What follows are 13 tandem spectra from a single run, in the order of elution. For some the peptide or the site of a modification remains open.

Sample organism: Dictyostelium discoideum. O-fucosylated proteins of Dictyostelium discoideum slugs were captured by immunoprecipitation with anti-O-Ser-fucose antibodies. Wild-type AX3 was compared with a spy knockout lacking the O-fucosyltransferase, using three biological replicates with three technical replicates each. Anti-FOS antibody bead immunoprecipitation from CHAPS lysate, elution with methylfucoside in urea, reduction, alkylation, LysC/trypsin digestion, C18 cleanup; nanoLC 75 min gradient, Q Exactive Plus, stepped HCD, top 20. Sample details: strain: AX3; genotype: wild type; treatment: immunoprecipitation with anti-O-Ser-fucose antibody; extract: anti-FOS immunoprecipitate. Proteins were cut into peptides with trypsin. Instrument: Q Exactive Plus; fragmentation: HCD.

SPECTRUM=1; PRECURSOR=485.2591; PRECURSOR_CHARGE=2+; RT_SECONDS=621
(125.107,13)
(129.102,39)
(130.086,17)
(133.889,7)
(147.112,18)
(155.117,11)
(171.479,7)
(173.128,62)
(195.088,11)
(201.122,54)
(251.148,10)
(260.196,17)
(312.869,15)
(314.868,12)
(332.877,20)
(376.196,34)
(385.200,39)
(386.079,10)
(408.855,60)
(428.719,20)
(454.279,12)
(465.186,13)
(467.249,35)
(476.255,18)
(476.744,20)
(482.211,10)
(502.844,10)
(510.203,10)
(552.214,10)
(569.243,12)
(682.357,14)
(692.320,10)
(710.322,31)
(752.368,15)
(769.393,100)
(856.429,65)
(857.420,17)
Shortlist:
* LSSNNGHIK | 0.99
Assigned peaks: 129.102 (y1-H2O); 130.086 (y1-NH3); 147.112 (y1); 173.128 (a2); 195.088 (int. GH); 201.122 (b2); 251.148 (int. HI); 260.196 (y2); 376.196 (y7-H2O^2); 385.200 (y7^2); 428.719 (y8^2); 454.279 (y4); 476.255 (prec-H2O^2); 476.744 (prec-NH3^2); 682.357 (y6); 692.320 (b7-H2O); 710.322 (b7); 752.368 (y7-NH3); 769.393 (y7); 856.429 (y8)

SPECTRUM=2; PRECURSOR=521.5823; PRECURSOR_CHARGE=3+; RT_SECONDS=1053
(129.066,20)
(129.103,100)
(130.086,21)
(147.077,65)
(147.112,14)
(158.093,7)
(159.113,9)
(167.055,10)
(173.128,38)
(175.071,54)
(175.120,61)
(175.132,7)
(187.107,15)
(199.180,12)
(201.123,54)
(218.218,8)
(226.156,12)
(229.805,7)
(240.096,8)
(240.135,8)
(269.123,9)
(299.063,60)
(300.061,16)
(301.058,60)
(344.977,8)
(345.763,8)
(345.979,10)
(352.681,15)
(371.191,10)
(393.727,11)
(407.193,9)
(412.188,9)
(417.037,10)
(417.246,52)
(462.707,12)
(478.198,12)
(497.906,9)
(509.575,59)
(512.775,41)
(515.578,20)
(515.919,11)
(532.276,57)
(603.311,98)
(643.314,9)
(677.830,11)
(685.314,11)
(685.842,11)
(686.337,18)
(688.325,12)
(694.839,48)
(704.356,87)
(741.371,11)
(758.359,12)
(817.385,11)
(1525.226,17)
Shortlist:
* SSPKDNETTADLER | 0.90
Assigned peaks: 147.077 (a2); 158.093 (y1-NH3); 175.071 (b2); 175.120 (y1); 226.156 (int. PK); 352.681 (y6^2); 417.246 (y3); 515.578 (prec-H2O^3); 532.276 (y4); 603.311 (y5); 685.314 (int. PKDNET); 685.842 (y12-H2O^2); 686.337 (y6-H2O); 694.839 (y12^2); 704.356 (y6)

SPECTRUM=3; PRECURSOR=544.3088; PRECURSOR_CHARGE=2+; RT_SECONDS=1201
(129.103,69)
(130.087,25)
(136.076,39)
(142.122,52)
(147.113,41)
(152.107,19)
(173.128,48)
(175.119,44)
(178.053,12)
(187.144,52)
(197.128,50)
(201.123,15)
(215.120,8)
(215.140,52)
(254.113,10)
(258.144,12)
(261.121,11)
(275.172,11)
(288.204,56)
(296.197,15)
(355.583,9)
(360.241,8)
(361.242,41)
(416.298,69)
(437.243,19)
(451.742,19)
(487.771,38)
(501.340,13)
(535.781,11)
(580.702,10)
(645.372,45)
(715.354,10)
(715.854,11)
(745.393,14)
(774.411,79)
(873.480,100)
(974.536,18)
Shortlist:
* LTVENDLRK | 0.99
Assigned peaks: 129.103 (y1-H2O); 130.087 (y1-NH3); 147.113 (y1); 173.128 (int. TV-CO); 187.144 (a2); 197.128 (b2-H2O); 201.123 (int. TV); 215.140 (b2); 296.197 (b3-H2O); 416.298 (y3); 437.243 (y7^2); 487.771 (y8^2); 645.372 (y5); 774.411 (y6); 873.480 (y7); 974.536 (y8)

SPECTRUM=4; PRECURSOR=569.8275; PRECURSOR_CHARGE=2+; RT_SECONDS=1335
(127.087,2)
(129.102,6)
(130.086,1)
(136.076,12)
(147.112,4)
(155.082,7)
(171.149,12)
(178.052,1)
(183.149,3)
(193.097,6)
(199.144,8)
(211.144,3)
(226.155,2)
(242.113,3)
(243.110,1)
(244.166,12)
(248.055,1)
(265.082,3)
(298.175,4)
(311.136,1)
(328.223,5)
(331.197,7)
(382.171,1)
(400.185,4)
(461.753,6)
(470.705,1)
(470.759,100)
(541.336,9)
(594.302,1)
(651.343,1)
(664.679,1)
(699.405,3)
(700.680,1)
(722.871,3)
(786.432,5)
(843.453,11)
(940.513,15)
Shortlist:
* VVPGSSAPISPK | 0.99
Assigned peaks: 127.087 (int. PG-CO); 129.102 (y1-H2O); 130.086 (y1-NH3); 147.112 (y1); 155.082 (int. PG); 171.149 (a2); 183.149 (int. PI-CO); 199.144 (b2); 211.144 (int. PI); 226.155 (y2-H2O); 242.113 (int. PGS); 244.166 (y2); 298.175 (y6-NH3^2); 331.197 (y3); 400.185 (int. PGSSA); 461.753 (y10-H2O^2); 470.759 (y10^2); 541.336 (y5); 699.405 (y7); 786.432 (y8); 843.453 (y9); 940.513 (y10)

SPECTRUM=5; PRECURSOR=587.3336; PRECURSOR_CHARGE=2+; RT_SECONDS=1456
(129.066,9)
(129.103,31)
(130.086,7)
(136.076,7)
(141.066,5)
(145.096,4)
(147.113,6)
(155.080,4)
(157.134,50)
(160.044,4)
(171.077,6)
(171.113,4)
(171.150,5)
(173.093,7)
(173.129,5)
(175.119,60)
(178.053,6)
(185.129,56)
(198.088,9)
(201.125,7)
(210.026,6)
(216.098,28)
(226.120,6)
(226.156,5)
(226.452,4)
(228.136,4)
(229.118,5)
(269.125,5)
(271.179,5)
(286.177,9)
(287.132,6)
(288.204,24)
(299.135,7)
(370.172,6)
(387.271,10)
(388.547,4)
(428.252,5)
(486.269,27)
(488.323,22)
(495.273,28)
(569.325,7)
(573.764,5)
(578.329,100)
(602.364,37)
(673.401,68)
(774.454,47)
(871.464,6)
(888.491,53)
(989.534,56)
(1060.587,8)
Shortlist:
* LATNTANTVLR | 0.99
Assigned peaks: 145.096 (int. AT-CO); 155.080 (int. AT-H2O); 157.134 (a2); 173.093 (int. AT); 173.129 (int. TV-CO); 175.119 (y1); 185.129 (b2); 198.088 (int. TN-H2O); 201.125 (int. TV); 216.098 (int. TN); 271.179 (y2-NH3); 286.177 (b3); 288.204 (y2); 387.271 (y3); 428.252 (int. NTVL); 486.269 (y9-H2O^2); 488.323 (y4); 495.273 (y9^2); 578.329 (prec-H2O^2); 602.364 (y5); 673.401 (y6); 774.454 (y7); 871.464 (y8-NH3); 888.491 (y8); 989.534 (y9)

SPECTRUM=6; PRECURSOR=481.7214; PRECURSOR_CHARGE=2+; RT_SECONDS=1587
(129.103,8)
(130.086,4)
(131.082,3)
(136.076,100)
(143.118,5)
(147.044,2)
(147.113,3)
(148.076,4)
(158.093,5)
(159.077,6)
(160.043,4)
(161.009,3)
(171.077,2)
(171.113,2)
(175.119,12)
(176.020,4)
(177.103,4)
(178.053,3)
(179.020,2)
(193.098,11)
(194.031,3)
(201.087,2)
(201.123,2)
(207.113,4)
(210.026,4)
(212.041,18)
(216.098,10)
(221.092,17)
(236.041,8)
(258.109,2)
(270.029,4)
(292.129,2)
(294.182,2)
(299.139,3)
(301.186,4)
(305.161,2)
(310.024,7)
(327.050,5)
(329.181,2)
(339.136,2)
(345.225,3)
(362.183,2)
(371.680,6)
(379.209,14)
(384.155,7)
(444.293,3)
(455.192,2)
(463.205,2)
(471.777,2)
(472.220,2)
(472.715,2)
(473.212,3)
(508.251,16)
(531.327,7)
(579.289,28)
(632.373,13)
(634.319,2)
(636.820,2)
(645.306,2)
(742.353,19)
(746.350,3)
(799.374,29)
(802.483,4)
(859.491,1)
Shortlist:
* YGYAEGFR | 0.99
Assigned peaks: 136.076 (imm Y); 158.093 (y1-NH3); 175.119 (y1); 193.098 (a2); 201.087 (int. AE); 221.092 (b2); 258.109 (int. AEG); 292.129 (int. GYA); 305.161 (y2-NH3); 362.183 (y3-NH3); 371.680 (y6^2); 379.209 (y3); 384.155 (b3); 455.192 (b4); 472.715 (prec-H2O^2); 473.212 (prec-NH3^2); 508.251 (y4); 579.289 (y5); 742.353 (y6); 799.374 (y7)

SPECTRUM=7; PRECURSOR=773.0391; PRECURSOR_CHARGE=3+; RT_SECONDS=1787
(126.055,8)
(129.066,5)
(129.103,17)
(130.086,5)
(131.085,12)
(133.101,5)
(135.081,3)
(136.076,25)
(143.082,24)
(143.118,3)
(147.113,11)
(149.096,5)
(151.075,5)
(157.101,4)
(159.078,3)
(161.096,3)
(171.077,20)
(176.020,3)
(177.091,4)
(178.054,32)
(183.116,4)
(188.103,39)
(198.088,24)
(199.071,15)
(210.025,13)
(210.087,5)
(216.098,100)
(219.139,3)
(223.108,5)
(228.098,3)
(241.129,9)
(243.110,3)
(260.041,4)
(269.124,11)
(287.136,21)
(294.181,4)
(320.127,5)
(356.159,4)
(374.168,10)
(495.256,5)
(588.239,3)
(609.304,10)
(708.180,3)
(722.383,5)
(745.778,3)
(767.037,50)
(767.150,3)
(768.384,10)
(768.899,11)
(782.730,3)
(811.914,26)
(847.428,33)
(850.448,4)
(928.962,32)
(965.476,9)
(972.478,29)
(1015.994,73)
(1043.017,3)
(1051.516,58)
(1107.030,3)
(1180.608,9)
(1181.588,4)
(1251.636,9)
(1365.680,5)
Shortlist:
* NTASSYASGINASKDQLNSNFK | 0.99
Assigned peaks: 129.103 (y1-H2O); 130.086 (y1-NH3); 136.076 (imm Y); 147.113 (y1); 159.078 (int. AS); 188.103 (a2); 198.088 (b2-H2O); 199.071 (b2-NH3); 216.098 (b2); 269.124 (b3-H2O); 287.136 (b3); 294.181 (y2); 356.159 (b4-H2O); 374.168 (b4); 495.256 (y4); 609.304 (y5); 722.383 (y6); 767.037 (prec-H2O^3); 811.914 (y15^2); 847.428 (y16^2); 850.448 (y7); 928.962 (y17^2); 965.476 (y8); 972.478 (y18^2); 1015.994 (y19^2); 1051.516 (y20^2); 1180.608 (y10); 1251.636 (y11); 1365.680 (y12)

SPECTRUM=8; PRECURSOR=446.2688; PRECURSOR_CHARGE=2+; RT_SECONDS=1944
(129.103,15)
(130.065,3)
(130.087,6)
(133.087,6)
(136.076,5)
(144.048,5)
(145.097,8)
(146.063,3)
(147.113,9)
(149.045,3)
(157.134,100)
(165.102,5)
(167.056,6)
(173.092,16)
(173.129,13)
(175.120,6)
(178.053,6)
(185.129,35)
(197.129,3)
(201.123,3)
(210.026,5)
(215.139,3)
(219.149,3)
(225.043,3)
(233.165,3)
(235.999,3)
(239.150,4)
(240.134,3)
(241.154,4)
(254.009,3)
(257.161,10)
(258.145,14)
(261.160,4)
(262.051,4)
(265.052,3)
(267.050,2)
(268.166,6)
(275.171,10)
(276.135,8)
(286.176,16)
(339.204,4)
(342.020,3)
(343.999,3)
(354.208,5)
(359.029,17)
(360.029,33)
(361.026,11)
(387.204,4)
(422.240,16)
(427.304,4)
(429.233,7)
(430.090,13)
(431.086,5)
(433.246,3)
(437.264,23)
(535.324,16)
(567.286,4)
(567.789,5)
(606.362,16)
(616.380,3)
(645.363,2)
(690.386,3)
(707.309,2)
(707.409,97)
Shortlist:
* AITALFQK | 0.99
Assigned peaks: 129.103 (y1-H2O); 130.087 (y1-NH3); 145.097 (int. TA-CO); 147.113 (y1); 157.134 (a2); 173.092 (int. TA); 185.129 (b2); 197.129 (int. IT-H2O); 215.139 (int. IT); 233.165 (int. LF-CO); 257.161 (y2-H2O); 258.145 (y2-NH3); 261.160 (int. LF); 268.166 (y4^2); 275.171 (y2); 276.135 (int. FQ); 286.176 (b3); 339.204 (b4-H2O); 354.208 (y6^2); 422.240 (y3); 433.246 (int. TALF); 437.264 (prec-H2O^2); 535.324 (y4); 606.362 (y5); 690.386 (y6-NH3); 707.409 (y6)

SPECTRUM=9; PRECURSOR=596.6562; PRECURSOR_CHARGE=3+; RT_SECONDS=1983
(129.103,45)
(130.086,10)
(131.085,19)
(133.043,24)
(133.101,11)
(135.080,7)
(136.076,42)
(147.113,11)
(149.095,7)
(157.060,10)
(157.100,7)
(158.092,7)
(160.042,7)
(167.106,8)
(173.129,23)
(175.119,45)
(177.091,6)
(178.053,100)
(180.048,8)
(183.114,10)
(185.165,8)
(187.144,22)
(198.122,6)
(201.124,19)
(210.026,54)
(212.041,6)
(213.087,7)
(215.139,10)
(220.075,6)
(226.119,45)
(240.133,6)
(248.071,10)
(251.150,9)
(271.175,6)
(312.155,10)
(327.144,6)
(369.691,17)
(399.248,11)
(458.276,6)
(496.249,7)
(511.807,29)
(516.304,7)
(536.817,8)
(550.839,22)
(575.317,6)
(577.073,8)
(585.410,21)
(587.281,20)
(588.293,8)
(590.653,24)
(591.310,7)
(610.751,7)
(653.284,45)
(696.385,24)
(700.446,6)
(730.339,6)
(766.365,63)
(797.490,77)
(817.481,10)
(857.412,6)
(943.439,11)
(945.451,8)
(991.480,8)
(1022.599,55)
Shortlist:
* IHGAC(cam)NIPQPDVVVIR | 0.90
Assigned peaks: 133.043 (imm C(cam)); 158.092 (y1-NH3); 175.119 (y1); 251.150 (b2); 271.175 (y2-NH3); 312.155 (int. PDV); 327.144 (b6^2); 399.248 (y7^2); 496.249 (b9^2); 511.807 (y9^2); 585.410 (y5); 590.653 (prec-H2O^3); 653.284 (b6); 696.385 (y12-H2O^2); 700.446 (y6); 766.365 (b7); 797.490 (y7); 991.480 (b9); 1022.599 (y9)

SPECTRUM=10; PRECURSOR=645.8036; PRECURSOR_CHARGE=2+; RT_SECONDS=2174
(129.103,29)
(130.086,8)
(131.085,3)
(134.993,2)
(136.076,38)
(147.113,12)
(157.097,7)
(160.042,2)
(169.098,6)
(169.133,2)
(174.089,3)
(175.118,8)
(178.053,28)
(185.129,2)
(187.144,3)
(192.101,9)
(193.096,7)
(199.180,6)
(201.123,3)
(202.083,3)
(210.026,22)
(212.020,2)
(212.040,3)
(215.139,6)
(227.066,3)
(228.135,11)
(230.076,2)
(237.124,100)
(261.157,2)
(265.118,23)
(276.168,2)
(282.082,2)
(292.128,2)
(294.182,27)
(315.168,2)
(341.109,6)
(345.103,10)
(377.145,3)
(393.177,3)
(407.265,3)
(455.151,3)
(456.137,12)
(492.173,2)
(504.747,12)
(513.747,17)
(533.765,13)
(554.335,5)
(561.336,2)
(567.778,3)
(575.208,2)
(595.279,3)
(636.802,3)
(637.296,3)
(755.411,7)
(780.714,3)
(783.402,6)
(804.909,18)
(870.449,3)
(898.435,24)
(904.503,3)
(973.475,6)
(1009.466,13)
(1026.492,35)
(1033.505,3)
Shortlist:
* TYQDNDFIFK | 0.99
Assigned peaks: 129.103 (y1-H2O); 130.086 (y1-NH3); 136.076 (imm Y); 147.113 (y1); 202.083 (int. DN-CO); 230.076 (int. DN); 237.124 (a2); 265.118 (b2); 292.128 (int. YQ); 294.182 (y2); 345.103 (int. DND); 377.145 (int. NDF); 393.177 (b3); 407.265 (y3); 492.173 (int. DNDF); 504.747 (y8-H2O^2); 513.747 (y8^2); 554.335 (y4); 595.279 (y9^2); 636.802 (prec-H2O^2); 637.296 (prec-NH3^2); 783.402 (y6); 898.435 (y7); 1009.466 (y8-NH3); 1026.492 (y8)

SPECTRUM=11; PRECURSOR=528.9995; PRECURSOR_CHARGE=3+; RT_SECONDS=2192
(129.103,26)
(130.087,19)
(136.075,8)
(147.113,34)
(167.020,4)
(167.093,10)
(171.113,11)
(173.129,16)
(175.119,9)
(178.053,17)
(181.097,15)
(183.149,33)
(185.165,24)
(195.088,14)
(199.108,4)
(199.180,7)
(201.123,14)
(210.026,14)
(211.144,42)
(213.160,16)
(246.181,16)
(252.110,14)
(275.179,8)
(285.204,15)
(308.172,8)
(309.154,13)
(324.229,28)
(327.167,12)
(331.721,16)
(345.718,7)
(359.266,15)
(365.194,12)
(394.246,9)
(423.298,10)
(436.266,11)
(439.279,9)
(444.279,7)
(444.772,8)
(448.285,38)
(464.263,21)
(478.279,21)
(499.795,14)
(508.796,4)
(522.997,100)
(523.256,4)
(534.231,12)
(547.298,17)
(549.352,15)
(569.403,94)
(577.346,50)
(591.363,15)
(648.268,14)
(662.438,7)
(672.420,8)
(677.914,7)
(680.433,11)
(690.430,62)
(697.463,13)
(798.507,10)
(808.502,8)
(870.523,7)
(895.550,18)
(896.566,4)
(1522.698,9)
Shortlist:
* VLGHGILPTQPIIVK | 0.99
Assigned peaks: 129.103 (y1-H2O); 130.087 (y1-NH3); 147.113 (y1); 167.093 (int. GH-CO); 171.113 (int. LG); 181.097 (int. PT-H2O); 183.149 (int. LP-CO); 185.165 (a2); 195.088 (int. GH); 199.108 (int. PT); 211.144 (int. LP); 213.160 (b2); 246.181 (y2); 252.110 (int. GHG); 285.204 (y5^2); 308.172 (int. LGH); 309.154 (int. PTQ-H2O); 324.229 (int. ILP); 327.167 (int. PTQ); 345.718 (b7^2); 359.266 (y3); 365.194 (int. LGHG); 394.246 (b8^2); 423.298 (int. PIIV); 436.266 (a5); 439.279 (y8-H2O^2); 444.772 (b9^2); 448.285 (y8^2); 464.263 (b5); 499.795 (b10-H2O^2); 508.796 (b10^2); 522.997 (prec-H2O^3); 549.352 (a6); 569.403 (y5); 577.346 (b6); 662.438 (a7); 672.420 (b7-H2O); 677.914 (y13-H2O^2); 680.433 (y6-NH3); 690.430 (b7); 697.463 (y6); 798.507 (y7); 870.523 (b9-H2O)

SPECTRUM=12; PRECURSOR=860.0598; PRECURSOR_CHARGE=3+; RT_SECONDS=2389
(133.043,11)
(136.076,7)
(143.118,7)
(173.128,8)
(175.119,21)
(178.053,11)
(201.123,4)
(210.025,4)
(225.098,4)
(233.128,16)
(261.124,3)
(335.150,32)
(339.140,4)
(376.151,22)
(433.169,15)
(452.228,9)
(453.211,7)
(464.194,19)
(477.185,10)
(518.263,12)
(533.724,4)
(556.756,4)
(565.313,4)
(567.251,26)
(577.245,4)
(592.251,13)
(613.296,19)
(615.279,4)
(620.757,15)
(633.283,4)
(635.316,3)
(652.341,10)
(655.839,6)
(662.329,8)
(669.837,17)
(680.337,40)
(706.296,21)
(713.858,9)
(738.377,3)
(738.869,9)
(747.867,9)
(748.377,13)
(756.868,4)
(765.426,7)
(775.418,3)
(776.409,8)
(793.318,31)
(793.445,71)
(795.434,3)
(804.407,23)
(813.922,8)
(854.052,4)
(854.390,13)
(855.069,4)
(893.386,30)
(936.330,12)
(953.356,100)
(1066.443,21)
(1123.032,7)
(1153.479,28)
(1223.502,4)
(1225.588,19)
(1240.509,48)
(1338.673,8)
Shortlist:
* LDSHNLLPYDGISSIC(cam)SNQEC(cam)R | 0.99
Assigned peaks: 133.043 (imm C(cam)); 136.076 (imm Y); 175.119 (y1); 201.123 (a2); 225.098 (int. SH); 233.128 (int. PY-CO); 261.124 (int. PY); 335.150 (y2); 339.140 (int. SHN); 376.151 (int. PYD); 433.169 (int. PYDG); 452.228 (int. SHNL); 453.211 (b4); 464.194 (y3); 477.185 (y7^2); 518.263 (b9-H2O^2); 533.724 (y8^2); 567.251 (b5); 577.245 (y9^2); 592.251 (y4); 613.296 (b11^2); 620.757 (y10^2); 652.341 (a6); 662.329 (b6-H2O); 669.837 (b12^2); 680.337 (b6); 706.296 (y5); 747.867 (b14-H2O^2); 756.868 (b14^2); 775.418 (b7-H2O); 793.318 (y6); 804.407 (b15-H2O^2); 854.052 (prec-H2O^3); 854.390 (prec-NH3^3); 893.386 (y15^2); 936.330 (y7-NH3); 953.356 (y7); 1066.443 (y8); 1153.479 (y9); 1225.588 (b11); 1240.509 (y10); 1338.673 (b12)

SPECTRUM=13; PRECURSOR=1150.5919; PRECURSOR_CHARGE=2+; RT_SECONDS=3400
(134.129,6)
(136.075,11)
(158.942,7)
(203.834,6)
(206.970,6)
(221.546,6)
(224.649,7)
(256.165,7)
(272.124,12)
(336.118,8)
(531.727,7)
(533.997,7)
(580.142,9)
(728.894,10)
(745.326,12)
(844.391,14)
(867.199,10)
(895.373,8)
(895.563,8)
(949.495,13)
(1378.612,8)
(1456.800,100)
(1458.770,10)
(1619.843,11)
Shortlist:
* YDGVVFYPPSLLPGYC(cam)AIIR | 0.60
Assigned peaks: 136.075 (imm Y); 256.165 (int. GVV); 272.124 (int. DGV); 336.118 (b3); 728.894 (y13^2); 844.391 (b7); 949.495 (y8); 1456.800 (y13); 1619.843 (y14)